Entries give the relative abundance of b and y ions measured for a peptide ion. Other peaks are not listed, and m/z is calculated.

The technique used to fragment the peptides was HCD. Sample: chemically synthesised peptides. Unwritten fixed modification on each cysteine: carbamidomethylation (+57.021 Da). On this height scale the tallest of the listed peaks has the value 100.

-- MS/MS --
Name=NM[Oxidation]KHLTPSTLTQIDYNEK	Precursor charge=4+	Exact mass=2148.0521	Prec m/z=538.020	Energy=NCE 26
m/z | RA | ion
----- | ----- | -----
147.113 | 8 | y1
262.086 | 3 | b2
371.189 | 4 | b6(2+)
390.198 | 12 | y3
391.190 | 10 | y6(2+)
414.217 | 9 | b11(3+)
455.219 | 4 | y7(2+)
463.232 | 3 | b8(2+)
505.743 | 11 | y8(2+)
513.755 | 56 | b9(2+)
532.940 | 8 | b14(3+)
553.262 | 32 | y4
562.285 | 3 | y9(2+)
570.298 | 62 | b10(2+)
612.809 | 12 | y10(2+)
620.821 | 17 | b11(2+)
668.289 | 100 | y5
684.851 | 62 | b12(2+)
741.371 | 8 | b6
781.373 | 79 | y6
909.431 | 23 | y7
1010.479 | 6 | y8

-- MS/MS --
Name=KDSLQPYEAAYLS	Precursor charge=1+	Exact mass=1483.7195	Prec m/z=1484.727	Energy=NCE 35
m/z | RA | ion
----- | ----- | -----
219.134 | 4 | y2
244.129 | 34 | b2
331.161 | 11 | b3
444.245 | 12 | b4
572.304 | 100 | b5
653.314 | 2 | y6
669.357 | 17 | b6
832.420 | 42 | b7
913.430 | 36 | y8
961.463 | 54 | b8
1032.500 | 45 | b9
1103.537 | 53 | b10
1266.600 | 35 | b11
1379.684 | 20 | b12

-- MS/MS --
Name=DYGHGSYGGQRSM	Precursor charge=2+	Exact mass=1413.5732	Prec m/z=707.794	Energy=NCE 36
m/z | RA | ion
----- | ----- | -----
150.058 | 2 | y1
237.090 | 4 | y2
279.098 | 6 | b2
336.119 | 2 | b3
393.191 | 5 | y3
473.178 | 15 | b4
521.250 | 3 | y4
530.199 | 11 | b5
540.238 | 51 | y10(2+)
568.749 | 19 | y11(2+)
578.271 | 8 | y5
589.752 | 4 | b11(2+)
617.231 | 6 | b6
633.268 | 5 | b12(2+)
635.293 | 29 | y6
650.280 | 12 | y12(2+)
780.295 | 2 | b7
798.356 | 22 | y7
837.316 | 1 | b8
885.388 | 29 | y8
894.338 | 1 | b9
942.410 | 100 | y9
1079.469 | 6 | y10
1136.490 | 8 | y11

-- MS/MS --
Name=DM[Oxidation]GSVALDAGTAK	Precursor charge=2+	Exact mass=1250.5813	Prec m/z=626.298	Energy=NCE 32
m/z | RA | ion
----- | ----- | -----
147.113 | 12 | y1
218.150 | 10 | y2
263.070 | 68 | b2
319.198 | 10 | y3
320.091 | 27 | b3
376.219 | 19 | y4
407.123 | 15 | b4
447.256 | 46 | y5
506.192 | 2 | b5
562.283 | 36 | y6
577.229 | 2 | b6
675.367 | 43 | y7
690.313 | 2 | b7
746.404 | 100 | y8
845.473 | 43 | y9
932.505 | 20 | y10
989.526 | 86 | y11

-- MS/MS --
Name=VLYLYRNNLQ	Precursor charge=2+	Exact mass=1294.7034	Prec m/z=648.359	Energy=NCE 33
m/z | RA | ion
----- | ----- | -----
147.076 | 31 | y1
213.160 | 55 | b2
260.160 | 6 | y2
376.223 | 16 | b3
644.347 | 21 | y5
807.411 | 66 | y6
920.495 | 58 | y7
922.515 | 4 | b7
1036.557 | 21 | b8
1083.558 | 100 | y8
1149.641 | 9 | b9
1196.642 | 11 | y9

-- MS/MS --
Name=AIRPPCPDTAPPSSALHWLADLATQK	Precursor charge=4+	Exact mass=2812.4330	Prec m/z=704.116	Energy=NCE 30
m/z | RA | ion
----- | ----- | -----
147.113 | 5 | y1
185.128 | 7 | b2
219.645 | 1 | b4(2+)
275.171 | 4 | y2
341.230 | 10 | b3
348.187 | 6 | b6(2+)
376.219 | 7 | y3
447.256 | 4 | y4
454.226 | 1 | b8(2+)
456.254 | 1 | y12(3+)
504.750 | 13 | b9(2+)
540.269 | 12 | b10(2+)
546.626 | 1 | y15(3+)
560.340 | 8 | y5
578.977 | 39 | y16(3+)
588.795 | 2 | b11(2+)
675.367 | 2 | y6
695.366 | 37 | b6
727.394 | 1 | y13(2+)
746.404 | 10 | y7
770.910 | 2 | y14(2+)
819.436 | 31 | y15(2+)
859.488 | 15 | y8
867.962 | 100 | y16(2+)
877.111 | 7 | y24(3+)
903.481 | 9 | y17(2+)
907.445 | 8 | b8
954.005 | 4 | y18(2+)
1008.493 | 5 | b9
1045.568 | 8 | y9
1060.045 | 9 | y20(2+)
1079.530 | 23 | b10
1182.627 | 5 | y10

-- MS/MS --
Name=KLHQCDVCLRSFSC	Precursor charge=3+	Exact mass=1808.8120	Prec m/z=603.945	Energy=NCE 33
m/z | RA | ion
----- | ----- | -----
179.048 | 100 | y1
242.186 | 4 | b2
254.156 | 2 | b4(2+)
266.081 | 27 | y2
334.171 | 5 | b5(2+)
379.245 | 10 | b3
391.684 | 41 | b6(2+)
441.219 | 10 | b7(2+)
507.304 | 3 | b4
521.234 | 3 | b8(2+)
655.826 | 5 | b10(2+)
656.282 | 11 | y5
667.334 | 2 | b5
699.342 | 8 | b11(2+)
769.366 | 16 | y6
772.877 | 11 | b12(2+)
782.361 | 12 | b6
816.393 | 15 | b13(2+)
881.430 | 4 | b7
929.397 | 23 | y7
1028.465 | 4 | y8
1143.492 | 2 | y9

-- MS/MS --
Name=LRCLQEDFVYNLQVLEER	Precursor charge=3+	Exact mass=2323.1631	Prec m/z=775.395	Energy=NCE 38
m/z | RA | ion
----- | ----- | -----
175.119 | 30 | y1
270.192 | 6 | b2
304.162 | 33 | y2
336.187 | 3 | b5(2+)
387.211 | 1 | y6(2+)
400.708 | 2 | b6(2+)
430.223 | 5 | b3
433.204 | 15 | y3
458.221 | 8 | b7(2+)
531.755 | 4 | b8(2+)
543.307 | 12 | b4
546.288 | 29 | y4
581.290 | 2 | b9(2+)
645.357 | 35 | y5
671.366 | 15 | b5
773.415 | 36 | y6
776.385 | 2 | b12(2+)
800.408 | 9 | b6
886.499 | 21 | y7
915.435 | 100 | b7
1000.542 | 24 | y8
1062.504 | 36 | b8
1161.572 | 21 | b9
1163.605 | 28 | y9
1262.674 | 4 | y10
1324.635 | 4 | b10
1438.678 | 5 | b11
1524.769 | 2 | y12